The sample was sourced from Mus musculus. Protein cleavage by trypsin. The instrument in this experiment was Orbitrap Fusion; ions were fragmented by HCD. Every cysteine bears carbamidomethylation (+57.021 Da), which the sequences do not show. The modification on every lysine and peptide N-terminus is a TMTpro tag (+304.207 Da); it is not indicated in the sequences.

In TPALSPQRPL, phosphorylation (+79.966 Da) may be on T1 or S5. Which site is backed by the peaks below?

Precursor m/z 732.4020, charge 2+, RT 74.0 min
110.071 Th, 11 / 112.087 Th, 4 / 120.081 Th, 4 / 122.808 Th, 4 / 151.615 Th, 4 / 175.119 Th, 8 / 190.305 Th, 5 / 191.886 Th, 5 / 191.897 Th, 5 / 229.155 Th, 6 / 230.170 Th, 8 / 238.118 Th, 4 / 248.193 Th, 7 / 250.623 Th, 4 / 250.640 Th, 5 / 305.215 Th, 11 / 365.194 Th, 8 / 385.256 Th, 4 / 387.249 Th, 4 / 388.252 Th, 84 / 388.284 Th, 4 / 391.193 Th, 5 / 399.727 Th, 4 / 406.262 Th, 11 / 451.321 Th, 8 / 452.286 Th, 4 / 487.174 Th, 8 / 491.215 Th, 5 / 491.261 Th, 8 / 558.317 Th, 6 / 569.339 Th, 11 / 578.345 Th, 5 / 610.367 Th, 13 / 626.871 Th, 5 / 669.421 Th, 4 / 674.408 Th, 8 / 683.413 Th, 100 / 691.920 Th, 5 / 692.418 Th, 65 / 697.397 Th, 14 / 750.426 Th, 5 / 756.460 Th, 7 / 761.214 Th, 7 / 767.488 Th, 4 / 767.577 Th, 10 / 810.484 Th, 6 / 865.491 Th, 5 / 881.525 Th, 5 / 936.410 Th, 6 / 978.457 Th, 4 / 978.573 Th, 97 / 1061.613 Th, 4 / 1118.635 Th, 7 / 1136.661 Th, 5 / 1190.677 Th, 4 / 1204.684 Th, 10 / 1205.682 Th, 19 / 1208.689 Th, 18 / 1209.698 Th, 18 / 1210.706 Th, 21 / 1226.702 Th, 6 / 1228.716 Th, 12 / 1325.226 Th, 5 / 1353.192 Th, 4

The modification lies on T1, hence T(+79.97)PALSPQRPL. On the basis of y6 at 697.397, y7 at 810.484 and y9 at 978.573, the site that fits is T1, not S5.

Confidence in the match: high
Marked peaks:
- imm. R-NH3, 112.087
- y2, 229.155
- whole tag, 305.215
- y3, 385.256
- b8-H3PO4^2+, 569.339
- y5, 610.367
- b4-H3PO4, 669.421
- p-H3PO4^2+, 683.413
- y6, 697.397
- b5-H3PO4, 756.460
- y7, 810.484
- y8, 881.525
- y9, 978.573